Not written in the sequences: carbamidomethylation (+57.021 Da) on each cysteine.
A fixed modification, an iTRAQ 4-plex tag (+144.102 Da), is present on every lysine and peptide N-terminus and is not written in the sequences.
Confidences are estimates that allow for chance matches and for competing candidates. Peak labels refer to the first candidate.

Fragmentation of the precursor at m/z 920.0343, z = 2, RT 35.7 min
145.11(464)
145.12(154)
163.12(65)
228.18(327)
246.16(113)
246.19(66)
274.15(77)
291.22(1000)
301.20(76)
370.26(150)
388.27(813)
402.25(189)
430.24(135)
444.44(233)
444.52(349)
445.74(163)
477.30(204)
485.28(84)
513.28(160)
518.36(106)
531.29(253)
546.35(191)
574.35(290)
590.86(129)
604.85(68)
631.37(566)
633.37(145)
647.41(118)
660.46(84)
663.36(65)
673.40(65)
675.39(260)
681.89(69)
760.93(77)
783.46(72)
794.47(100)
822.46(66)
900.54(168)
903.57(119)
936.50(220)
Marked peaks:
m/z 291.22: y1 +K
m/z 477.30: y2 +W
m/z 574.35: y3 +P
m/z 631.37: y4 +G
m/z 903.57: y5 +K
m/z 783.46: y9^2
m/z 274.15: b1 +E
m/z 546.35: b2 +K
m/z 675.39: b3 +E
m/z 822.46: b4 +F
m/z 936.50: b5 +N
m/z 604.85: b6^2 +K
m/z 633.37: b7^2 +G
m/z 681.89: b8^2 +P
m/z 246.16: a1
m/z 518.36: a2
m/z 794.47: a4
m/z 402.25: internal-KE
m/z 663.36: internal-KEFN
Potential peptides:
  EKEFNKGPWK, 99%
PTMs: only the fixed ones
Molecular formula: C75[13C]12H135N19[15N]4O20
Calculated monoisotopic mass: 1838.0538 Da
Mass error: +0.1 ppm
Protein's organism: Homo sapiens
Order not shown by the fragments: none

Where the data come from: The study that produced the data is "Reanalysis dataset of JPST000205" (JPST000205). Taxonomy: Homo sapiens. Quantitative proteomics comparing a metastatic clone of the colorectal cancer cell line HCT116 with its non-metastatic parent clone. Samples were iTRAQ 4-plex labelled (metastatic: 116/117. Experimental condition: strain: HCT116; material: cells; health: colorectal cancer; itraq mix: metastatic clone (116, 117) vs non-metastatic parent clone (114, 115). Proteins were subjected to digestion with trypsin. The spectra were recorded on LTQ Orbitrap Velos.